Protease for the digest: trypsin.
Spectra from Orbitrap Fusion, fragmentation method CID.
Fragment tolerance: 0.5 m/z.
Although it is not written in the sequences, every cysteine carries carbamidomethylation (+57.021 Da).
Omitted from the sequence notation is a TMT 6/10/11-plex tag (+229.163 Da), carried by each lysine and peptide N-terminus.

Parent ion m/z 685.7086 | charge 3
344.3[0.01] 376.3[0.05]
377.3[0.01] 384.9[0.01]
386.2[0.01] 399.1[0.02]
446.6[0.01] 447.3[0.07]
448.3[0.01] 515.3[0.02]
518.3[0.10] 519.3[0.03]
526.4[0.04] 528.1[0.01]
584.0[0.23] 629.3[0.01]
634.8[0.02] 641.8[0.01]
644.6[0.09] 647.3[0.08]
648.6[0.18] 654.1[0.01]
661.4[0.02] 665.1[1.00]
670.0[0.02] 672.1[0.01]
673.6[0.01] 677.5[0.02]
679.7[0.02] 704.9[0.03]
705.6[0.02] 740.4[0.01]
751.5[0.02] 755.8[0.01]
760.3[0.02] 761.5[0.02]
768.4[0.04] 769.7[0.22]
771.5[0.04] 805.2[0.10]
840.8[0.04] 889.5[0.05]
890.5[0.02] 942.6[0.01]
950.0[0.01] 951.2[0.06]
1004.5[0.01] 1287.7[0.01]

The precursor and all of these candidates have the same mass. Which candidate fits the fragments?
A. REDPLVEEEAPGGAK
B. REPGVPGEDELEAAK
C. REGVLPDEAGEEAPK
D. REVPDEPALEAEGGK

B = REPGVPGEDELEAAK. Series b and y, matched ions: 7 for A, 20 for B, 5 for C and 5 for D.

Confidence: 0.99
Annotated peaks:
b9++	584.0
b12++	769.7
b10++	648.6
b13++	805.2
y3	518.3
y10++	644.6
y4	647.3
y2	447.3
y1	376.3
y6	889.5
b8++	526.4
b5	768.4
b11++	704.9
y3 13C	519.3
y6 13C	890.5
b5-NH3	751.5
y1 13C	377.3
y2 13C	448.3
y7	1004.5